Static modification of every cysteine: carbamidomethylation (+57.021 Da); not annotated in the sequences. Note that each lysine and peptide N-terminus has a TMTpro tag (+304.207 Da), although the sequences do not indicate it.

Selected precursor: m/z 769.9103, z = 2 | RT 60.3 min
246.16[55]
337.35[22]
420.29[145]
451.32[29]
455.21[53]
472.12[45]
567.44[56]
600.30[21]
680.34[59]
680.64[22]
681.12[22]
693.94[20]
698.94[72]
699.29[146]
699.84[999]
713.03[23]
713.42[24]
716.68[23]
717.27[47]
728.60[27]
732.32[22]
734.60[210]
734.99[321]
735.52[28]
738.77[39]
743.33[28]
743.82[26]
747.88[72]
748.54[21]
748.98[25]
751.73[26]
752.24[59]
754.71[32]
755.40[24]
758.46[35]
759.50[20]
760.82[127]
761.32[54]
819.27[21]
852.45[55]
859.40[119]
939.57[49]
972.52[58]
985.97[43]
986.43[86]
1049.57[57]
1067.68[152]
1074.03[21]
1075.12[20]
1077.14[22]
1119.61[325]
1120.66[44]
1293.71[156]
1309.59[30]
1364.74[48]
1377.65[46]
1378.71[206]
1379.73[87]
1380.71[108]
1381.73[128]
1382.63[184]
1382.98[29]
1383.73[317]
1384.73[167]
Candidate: DFITASQPEAR
Reliability: high, 99%
Modifications: only the fixed ones
Error: -0.0 ppm
Matched intensity: 29%
Cleavages seen: 9 of 10
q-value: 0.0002
Precursor neutral mass: 1537.806 Da
Fragment assignments: {"y2": 246.16, "b1": 420.29, "y4-NH3": 455.21, "b2": 567.44, "y5": 600.30, "b3": 680.34, "y7": 758.46, "y7 13C": 759.50, "parent-H2O^2+": 760.82, "b5": 852.45, "y8": 859.40, "b6": 939.57, "y9": 972.52, "b7-H2O": 1049.57, "b7": 1067.68, "y10": 1119.61, "y10 13C": 1120.66, "b9": 1293.71, "b10": 1364.74}

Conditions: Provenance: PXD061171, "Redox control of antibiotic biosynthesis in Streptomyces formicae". Sample: Streptomyces formicae. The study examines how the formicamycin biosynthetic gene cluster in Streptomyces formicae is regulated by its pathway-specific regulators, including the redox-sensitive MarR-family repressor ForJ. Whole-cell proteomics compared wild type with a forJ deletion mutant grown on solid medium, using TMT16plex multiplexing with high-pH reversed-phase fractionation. Recorded for this sample: material: whole-cell biomass; medium: SFM agar; time: 5 days growth. Digestion protease: trypsin. Instrument: Orbitrap Eclipse; fragmentation: CID. Low-resolution MS/MS; allow 0.5 m/z on fragment masses.